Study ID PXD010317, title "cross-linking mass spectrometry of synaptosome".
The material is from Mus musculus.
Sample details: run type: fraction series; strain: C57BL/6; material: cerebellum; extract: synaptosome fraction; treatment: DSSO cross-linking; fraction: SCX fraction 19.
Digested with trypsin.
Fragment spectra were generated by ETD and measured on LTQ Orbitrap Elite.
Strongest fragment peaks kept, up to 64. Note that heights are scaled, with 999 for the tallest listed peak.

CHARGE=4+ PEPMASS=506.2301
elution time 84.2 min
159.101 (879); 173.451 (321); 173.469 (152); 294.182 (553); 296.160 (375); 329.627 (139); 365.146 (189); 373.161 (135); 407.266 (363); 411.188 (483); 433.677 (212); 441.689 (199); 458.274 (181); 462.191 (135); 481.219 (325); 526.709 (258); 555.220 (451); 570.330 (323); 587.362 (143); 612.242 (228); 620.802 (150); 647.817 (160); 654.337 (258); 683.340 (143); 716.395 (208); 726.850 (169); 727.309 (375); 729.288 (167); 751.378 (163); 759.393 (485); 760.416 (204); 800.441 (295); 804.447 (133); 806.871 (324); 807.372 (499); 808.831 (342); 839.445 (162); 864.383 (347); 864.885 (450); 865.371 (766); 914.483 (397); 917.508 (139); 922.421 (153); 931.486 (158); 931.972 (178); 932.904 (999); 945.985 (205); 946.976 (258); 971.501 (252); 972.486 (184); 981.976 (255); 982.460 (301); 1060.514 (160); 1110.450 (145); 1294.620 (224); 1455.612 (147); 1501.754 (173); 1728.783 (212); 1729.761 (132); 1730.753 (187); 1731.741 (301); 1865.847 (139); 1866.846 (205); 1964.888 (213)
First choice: YILYMVNGEGHASC[Carbamidomethyl]DHR
Estimated confidence: 99%
PTMs: carbamidomethylation on C14
Share of listed intensity explained: 59%
Backbone bonds with an ion: 14 of 16
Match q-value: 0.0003
Organism: Mus musculus
Measured neutral mass: 2020.891 Da
Identified fragments: 159.10 is z1; 294.18 is c2; 296.16 is z2; 329.63 is z5++; 365.15 is z6++; 407.27 is c3; 411.19 is z3; 433.68 is z7++; 462.19 is z8++; 526.71 is z9++; 555.22 is z10++; 570.33 is c4; 612.24 is z11++; 647.82 is c11++; 683.34 is c12++; 726.85 is c13++; 729.29 is z6; 800.44 is c6; 806.87 is c14++; 807.37 is c14++ iso1; 808.83 is z14++; 864.38 is c15++; 864.89 is c15++ iso1; 865.37 is z15++; 914.48 is c7; 932.90 is c16++; 971.50 is c8; 1294.62 is c11; 1730.75 is z15+H